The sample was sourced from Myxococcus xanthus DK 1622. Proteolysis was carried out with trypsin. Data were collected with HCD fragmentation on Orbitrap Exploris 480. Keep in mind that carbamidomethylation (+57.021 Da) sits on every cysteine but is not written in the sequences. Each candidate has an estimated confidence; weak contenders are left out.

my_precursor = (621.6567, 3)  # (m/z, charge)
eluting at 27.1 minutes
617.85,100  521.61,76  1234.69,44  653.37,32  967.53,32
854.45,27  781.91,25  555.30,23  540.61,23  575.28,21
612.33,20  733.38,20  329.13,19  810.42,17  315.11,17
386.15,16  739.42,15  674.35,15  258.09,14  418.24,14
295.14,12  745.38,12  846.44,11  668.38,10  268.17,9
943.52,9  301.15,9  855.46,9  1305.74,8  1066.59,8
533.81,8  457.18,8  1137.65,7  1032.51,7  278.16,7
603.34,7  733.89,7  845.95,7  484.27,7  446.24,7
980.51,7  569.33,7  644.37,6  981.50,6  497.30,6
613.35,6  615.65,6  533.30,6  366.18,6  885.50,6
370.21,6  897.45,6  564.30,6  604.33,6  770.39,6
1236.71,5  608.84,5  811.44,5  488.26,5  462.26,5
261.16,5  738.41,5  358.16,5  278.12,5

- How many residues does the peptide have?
  Length: 19 residues.

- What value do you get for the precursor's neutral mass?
  By the relation M = (m/z − 1.00728) × 3, M is 1861.948 Da.

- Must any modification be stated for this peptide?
  None.

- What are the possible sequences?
  ATAGPCAPAVLDALHTAAR, probability 0.99

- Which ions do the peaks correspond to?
  internal PC: 258.09
internal PAV: 268.17
y5++: 278.16
b4: 301.15
internal GPC: 315.11
internal PCA: 329.13
y7++: 370.21
internal AGPC: 386.15
y4: 418.24
y9++: 484.27
y10++: 533.81
y16+++: 540.61
y5: 555.30
y17+++: 564.30
y11++: 569.33
y12-H2O++: 608.84
p-H2O+++: 615.65
y12++: 617.85
y13-H2O++: 644.37
y13++: 653.37
y6: 668.38
y14++: 733.38
y7: 739.42
y15++: 781.91
y16++: 810.42
y17++: 845.95
y8: 854.45
y9: 967.53
y10: 1066.59
y11: 1137.65
y12: 1234.69
y13: 1305.74